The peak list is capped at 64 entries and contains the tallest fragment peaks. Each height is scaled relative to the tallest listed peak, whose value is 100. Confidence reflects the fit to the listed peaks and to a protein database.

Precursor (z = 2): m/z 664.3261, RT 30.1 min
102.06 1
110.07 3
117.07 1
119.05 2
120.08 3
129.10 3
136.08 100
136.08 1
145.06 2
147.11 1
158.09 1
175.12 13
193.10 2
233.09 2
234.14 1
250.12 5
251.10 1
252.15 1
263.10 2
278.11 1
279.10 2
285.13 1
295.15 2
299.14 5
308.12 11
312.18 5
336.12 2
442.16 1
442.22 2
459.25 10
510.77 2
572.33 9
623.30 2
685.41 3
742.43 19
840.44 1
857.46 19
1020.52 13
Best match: SGYYDGLIFHR [0.99]
Formula: C62H86N16O17
Mass error: +1.5 ppm
Matched intensity: 88%
Backbone bonds with an ion: 9 of 10
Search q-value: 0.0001
Protein match: Peptidyl-prolyl cis-trans isomerase (ppiB, C7G6M5)
Protein positions: 38-48
Neutral mass: 1326.638 Da
Marked peaks:
- y1, 175.12
- y2, 312.18
- y3, 459.25
- y4, 572.33
- y5, 685.41
- y6, 742.43
- y7, 857.46
- y8, 1020.52
- y8^2, 510.77
- b2, 145.06
- b3, 308.12
- y1-NH3, 158.09
- y2-NH3, 295.15
- y3-NH3, 442.22
- y7-NH3, 840.44
- a2, 117.07
- int YD-CO, 251.10
- int YD, 279.10
- int FH, 285.13
- int YDG, 336.12
- int YYD, 442.16
- immonium H, 110.07
- immonium F, 120.08
- immonium Y, 136.08

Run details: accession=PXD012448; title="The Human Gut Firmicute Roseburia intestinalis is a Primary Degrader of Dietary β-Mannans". The sample derives from Roseburia intestinalis L1-82. Proteins were subjected to digestion with trypsin. Instrument: Q Exactive; fragmentation: HCD.